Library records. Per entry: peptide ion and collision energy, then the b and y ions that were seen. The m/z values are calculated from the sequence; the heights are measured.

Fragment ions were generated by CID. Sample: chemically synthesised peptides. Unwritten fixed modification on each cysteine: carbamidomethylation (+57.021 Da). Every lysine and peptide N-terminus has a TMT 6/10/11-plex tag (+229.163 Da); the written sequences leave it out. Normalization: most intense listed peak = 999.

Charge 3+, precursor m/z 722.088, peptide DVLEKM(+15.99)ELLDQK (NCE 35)
487.7896	166	y6++
504.3343	999	y2
522.3287	166	b5++
619.3613	333	y3
660.3677	333	b7++
686.3922	166	b4
739.9363	166	y8++
773.4518	333	b9++
830.9652	833	b10++
845.5294	166	y5

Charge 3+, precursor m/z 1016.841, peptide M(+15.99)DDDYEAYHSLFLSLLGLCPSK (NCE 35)
376.2757	90	y1
377.2056	30	b1
463.3078	30	y2
492.2325	20	b2
560.3605	430	y3
607.2595	20	b3
658.8941	10	y10++
693.2795	90	b9++
720.3912	559	y4
722.2864	110	b4
732.4283	10	y11++
736.7955	160	b10++
788.9703	20	y12++
793.3375	140	b11++
832.4863	40	y13++
833.4752	240	y5
866.8718	270	b12++
885.3498	40	b5
890.4967	999	y6
901.0158	40	y14++
923.4138	430	b13++
966.9298	260	b14++
982.5475	80	y15++
1003.5807	200	y7
1023.4718	110	b15++
1080.0139	749	b16++
1082.5873	20	y17++
1085.4294	50	b7
1108.5245	649	b17++
1116.6648	90	y8
1164.1190	20	y18++
1165.0667	500	b18++
1203.6969	140	y9
1221.6324	30	y19++
1245.0819	569	b19++
1248.4928	100	b8
1279.1459	20	y20++
1316.7809	60	y10
1336.6594	20	y21++
1385.5518	40	b9
1463.8494	40	y11
1472.5837	10	b10
1576.9333	20	y12
1585.6678	10	b11

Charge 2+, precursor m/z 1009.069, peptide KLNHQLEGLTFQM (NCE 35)
526.2330	40	y4
587.4281	80	b1
596.8820	100	b6++
639.3171	10	y5
659.3165	20	y11++
661.4033	230	b7++
689.9140	260	b8++
696.3385	20	y6
700.5121	40	b2
715.8585	10	y12++
746.4560	370	b9++
796.9799	250	b10++
814.5551	110	b3
825.3811	30	y7
870.5141	290	b11++
934.5433	999	b12++
938.4652	40	y8
951.6140	140	b4
1066.5238	10	y9
1079.6726	130	b5
1192.7566	110	b6
1203.5826	40	y10
1317.6256	30	y11
1321.7992	170	b7
1378.8207	30	b8
1430.7097	20	y12
1491.9048	50	b9
1740.0209	10	b11

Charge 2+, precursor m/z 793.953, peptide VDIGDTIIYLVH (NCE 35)
255.1452	94	y2
329.2386	31	b1
368.2292	52	y3
444.2656	156	b2
487.2713	21	y8++
515.7820	83	y9++
531.2925	177	y4
557.3496	73	b3
572.3240	42	y10++
614.3711	42	b4
629.8375	62	y11++
644.3766	114	y5
729.3980	364	b5
757.4607	125	y6
830.4457	187	b6
858.5084	125	y7
943.5298	593	b7
1030.5568	31	y9
1056.6139	801	b8
1143.6409	94	y10
1219.6771	385	b9
1258.6677	31	y11
1332.7612	427	b10
1431.8296	999	b11

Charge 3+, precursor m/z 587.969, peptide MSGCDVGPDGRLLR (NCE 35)
175.1190	20	y1
288.2030	20	y2
307.7085	440	y5++
361.2107	20	b1
401.2871	30	y3
413.7483	30	y7++
442.2591	70	y8++
448.2427	10	b2
491.7932	999	y9++
505.2642	20	b3
549.3067	20	y10++
557.3882	40	y4
614.4097	30	y5
665.2949	20	b4
681.3106	30	b11++
701.3488	50	y13++
737.8527	50	b12++
780.3218	759	b5
794.3947	190	b13++
879.3902	50	b6
936.4117	30	b7
1148.4913	100	b9

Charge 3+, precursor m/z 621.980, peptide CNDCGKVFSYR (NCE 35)
175.1190	40	y1
286.6450	10	y4++
336.1792	40	y5++
338.1823	80	y2
390.2009	280	b1
425.2143	120	y3
504.2438	360	b2
514.8082	80	y6++
543.3189	200	y7++
572.2827	310	y4
597.2940	849	b6++
623.3342	60	y8++
646.8282	949	b7++
671.3511	210	y5
680.8477	130	y9++
720.3624	919	b8++
737.8691	420	y10++
763.8784	889	b9++
779.3014	70	b4
836.3228	370	b5
845.4101	999	b10++
1085.6305	70	y7
1245.6611	20	y8

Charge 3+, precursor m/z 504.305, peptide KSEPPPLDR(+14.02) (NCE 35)
189.1346	240	y1
294.2177	40	b1++
306.1792	40	y5++
337.7337	70	b2++
354.7056	70	y6++
402.2550	779	b3++
417.2456	20	y3
419.2269	10	y7++
450.7814	220	b4++
462.7429	10	y8++
499.3078	50	b5++
514.2984	60	y4
547.8342	40	b6++
587.4281	30	b1
604.3762	80	b7++
611.3511	50	y5
661.8896	999	b8++
674.4601	20	b2
708.4039	400	y6
803.5027	150	b3
837.4465	10	y7
900.5555	10	b4
924.4785	20	y8

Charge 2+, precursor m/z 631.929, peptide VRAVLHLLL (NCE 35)
329.2386	10	b1
384.7683	10	b5++
453.2978	559	b6++
495.3289	70	y4
509.8398	999	b7++
556.3768	10	b3
566.3818	969	b8++
608.4130	20	y5
655.4453	20	b4
768.5293	60	b5
905.5883	60	b6
1018.6723	20	b7

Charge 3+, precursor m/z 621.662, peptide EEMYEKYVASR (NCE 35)
175.1190	20	y1
262.1510	20	y2
298.1635	10	y5++
333.1881	60	y3
359.2128	160	b1
432.2565	60	y4
476.7925	529	y6++
488.2554	380	b2
541.3138	100	y7++
595.3198	150	y5
634.8335	639	b6++
688.3657	509	y9++
716.3652	909	b7++
752.8870	280	y10++
765.8994	909	b8++
782.3592	90	b4
801.4179	729	b9++
844.9339	999	b10++
911.4018	180	b5
952.5778	10	y6
1081.6204	10	y7

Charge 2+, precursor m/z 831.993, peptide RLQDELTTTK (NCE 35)
376.2757	90	y1
386.2713	50	b1
477.3234	70	y2
499.3554	20	b2
578.3711	80	y3
627.4139	60	b3
644.3589	50	b9++
679.4188	80	y4
742.4409	999	b4
792.5028	170	y5
871.4835	90	b5
921.5454	769	y6
984.5676	30	b6
1036.5724	60	y7
1085.6152	20	b7
1164.6310	20	y8
1186.6630	20	b8
1277.7150	90	y9
1287.7106	40	b9

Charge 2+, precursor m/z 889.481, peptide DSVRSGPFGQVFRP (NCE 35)
345.1971	150	b1
419.2401	10	y3
432.2292	20	b2
518.3085	10	y4
531.2976	40	b3
624.3358	20	y11++
630.8303	90	b10++
646.3671	40	y5
673.8701	50	y12++
680.3646	70	b11++
687.3987	80	b4
703.3886	30	y6
717.3860	999	y13++
753.8987	80	b12++
774.4307	110	b5
831.4522	150	b6
831.9493	350	b13++
850.4570	80	y7
947.5098	50	y8
1004.5312	90	y9
1075.5734	20	b8
1091.5632	140	y10
1132.5948	20	b9
1260.6534	20	b10
1359.7218	20	b11
1433.7648	40	y13
1506.7903	20	b12